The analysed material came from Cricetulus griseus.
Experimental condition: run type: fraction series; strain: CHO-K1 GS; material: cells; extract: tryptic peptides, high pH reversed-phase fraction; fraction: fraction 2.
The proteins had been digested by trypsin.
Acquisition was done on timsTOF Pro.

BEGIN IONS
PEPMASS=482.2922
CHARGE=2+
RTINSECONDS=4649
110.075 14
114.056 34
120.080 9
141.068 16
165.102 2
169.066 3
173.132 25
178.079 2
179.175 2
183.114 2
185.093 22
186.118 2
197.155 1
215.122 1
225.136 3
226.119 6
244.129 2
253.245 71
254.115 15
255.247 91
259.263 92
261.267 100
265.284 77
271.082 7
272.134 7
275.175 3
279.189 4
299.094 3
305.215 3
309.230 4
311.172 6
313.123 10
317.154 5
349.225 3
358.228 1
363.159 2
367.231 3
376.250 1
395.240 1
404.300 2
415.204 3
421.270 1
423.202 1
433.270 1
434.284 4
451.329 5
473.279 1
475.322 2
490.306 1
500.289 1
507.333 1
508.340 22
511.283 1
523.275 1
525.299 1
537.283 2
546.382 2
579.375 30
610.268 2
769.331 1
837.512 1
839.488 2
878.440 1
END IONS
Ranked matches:
  [+42.0106]-AASLAGK[+304.2071]	high, 95%
Chemical formula: C36[13C]7H75N9[15N]2O13
Precursor error: -2.4 ppm
Taxon: Cricetulus griseus
Identified fragments: 114.056 (b1); 579.375 (y3); 508.340 (y2); 185.093 (b2); 254.115 (b3-H2O); 305.215 (intact tag); 244.129 (a3); 473.279 (parent-H2O++)